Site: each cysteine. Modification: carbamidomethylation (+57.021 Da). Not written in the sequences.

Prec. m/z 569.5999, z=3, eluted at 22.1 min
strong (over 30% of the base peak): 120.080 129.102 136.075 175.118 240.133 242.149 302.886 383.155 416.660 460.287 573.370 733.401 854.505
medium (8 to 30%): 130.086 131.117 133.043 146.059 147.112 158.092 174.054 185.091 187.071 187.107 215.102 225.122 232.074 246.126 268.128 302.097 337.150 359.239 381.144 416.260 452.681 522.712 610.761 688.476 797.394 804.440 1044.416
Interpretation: LQISHEAAACITALR with an iron(III) ion in place of three protons (+52.911 Da); the site is not settled
Confidence: probable
Other contenders: none found
Organism: Mus musculus
Matched peaks:
  460.287 y4
  573.370 y5
  175.118 y1
  733.401 y6
  416.660 b7^2
  242.149 b2
  133.043 imm C(cam)
  158.092 y1-17
  804.440 y7
  359.239 y3
  225.122 b2-17
  381.144 b6^2

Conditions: Biological source: Mus musculus. Conditions of this sample: treatment: anti-MCCA antibody pull-down. enzyme=trypsin. Run on Q Exactive, fragmented with HCD.